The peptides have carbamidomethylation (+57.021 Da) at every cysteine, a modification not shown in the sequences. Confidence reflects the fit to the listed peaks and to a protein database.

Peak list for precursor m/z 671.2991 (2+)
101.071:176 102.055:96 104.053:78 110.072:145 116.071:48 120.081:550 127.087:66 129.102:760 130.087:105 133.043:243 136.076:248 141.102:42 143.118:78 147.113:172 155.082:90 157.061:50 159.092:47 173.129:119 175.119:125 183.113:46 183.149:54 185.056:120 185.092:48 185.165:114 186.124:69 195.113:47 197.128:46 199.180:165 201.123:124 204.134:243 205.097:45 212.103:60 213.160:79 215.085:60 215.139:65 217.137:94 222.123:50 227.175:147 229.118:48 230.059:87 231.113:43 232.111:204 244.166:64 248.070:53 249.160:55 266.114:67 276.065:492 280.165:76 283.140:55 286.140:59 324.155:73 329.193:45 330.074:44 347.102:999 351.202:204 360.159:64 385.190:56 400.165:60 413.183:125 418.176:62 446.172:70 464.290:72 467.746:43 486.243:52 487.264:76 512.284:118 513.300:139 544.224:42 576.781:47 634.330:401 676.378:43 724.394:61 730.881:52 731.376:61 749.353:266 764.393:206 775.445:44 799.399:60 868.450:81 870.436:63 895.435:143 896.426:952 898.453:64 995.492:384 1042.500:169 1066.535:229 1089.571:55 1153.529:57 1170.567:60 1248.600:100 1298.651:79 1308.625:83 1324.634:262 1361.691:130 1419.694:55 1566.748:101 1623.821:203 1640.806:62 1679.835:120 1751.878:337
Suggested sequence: CDAVFDFGTGPR (prob. 0.99)
Modifications: only the fixed ones | Formula: C58H84N16O19S | Calculated monoisotopic mass: 1340.5819 Da | Precursor mass error: +1.3 ppm | Backbone bonds with an ion: 8 of 11 | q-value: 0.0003 | Organism: Nematostella vectensis | Observed mass: 1340.584 Da | Stretches of unproven order: C1-D2, G8-T9, G10-P11
Peak annotations:
347.102  b3
896.426  y8
120.081  immonium F
276.065  b2
634.330  y6
995.492  y9
749.353  y7
133.043  a1
1066.535  y10
175.119  y1
487.264  y5
446.172  b4
418.176  a4
286.140  internal-DAV
248.070  a2
329.193  y3

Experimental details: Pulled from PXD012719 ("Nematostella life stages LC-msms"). The sample material stems from Nematostella vectensis. Proteins were subjected to digestion with trypsin. The instrument in this experiment was Q Exactive. Fragments with a clear isotope pattern were recalculated as singly charged ions.